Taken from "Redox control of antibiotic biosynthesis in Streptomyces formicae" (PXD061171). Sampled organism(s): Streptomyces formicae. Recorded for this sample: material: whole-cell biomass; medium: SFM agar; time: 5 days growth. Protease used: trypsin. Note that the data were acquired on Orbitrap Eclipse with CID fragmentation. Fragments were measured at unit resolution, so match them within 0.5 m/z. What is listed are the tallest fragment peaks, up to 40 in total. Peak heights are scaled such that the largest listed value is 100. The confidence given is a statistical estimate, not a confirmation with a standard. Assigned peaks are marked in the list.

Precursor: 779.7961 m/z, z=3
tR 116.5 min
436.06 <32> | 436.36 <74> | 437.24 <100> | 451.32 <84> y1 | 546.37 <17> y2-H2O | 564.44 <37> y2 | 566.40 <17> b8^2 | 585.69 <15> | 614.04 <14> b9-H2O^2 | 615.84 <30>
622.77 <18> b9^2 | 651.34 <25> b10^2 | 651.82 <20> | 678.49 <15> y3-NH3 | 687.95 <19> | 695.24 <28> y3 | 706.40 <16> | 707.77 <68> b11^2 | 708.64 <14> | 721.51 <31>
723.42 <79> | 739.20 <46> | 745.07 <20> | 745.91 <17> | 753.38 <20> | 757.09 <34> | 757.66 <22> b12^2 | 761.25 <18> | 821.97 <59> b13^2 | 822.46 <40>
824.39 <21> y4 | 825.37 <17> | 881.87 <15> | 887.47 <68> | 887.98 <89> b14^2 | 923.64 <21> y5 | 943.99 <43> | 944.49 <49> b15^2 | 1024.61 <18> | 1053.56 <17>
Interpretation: [TMTpro]-TAIVPDVMLGIVEMLK[TMTpro], probability 90%
PTMs: a TMTpro tag on the N-terminus and a TMTpro tag on K16 | Monoisotopic mass: 2336.3708 Da | Precursor error: -1.9 ppm | Share of listed intensity explained: 42% | Bonds covered: 8 of 15 | Protein match: cysteine-S-conjugate beta-lyase (KY5_7927c, A0A291QNB3) | Residues: 99-114 | Species: Streptomyces formicae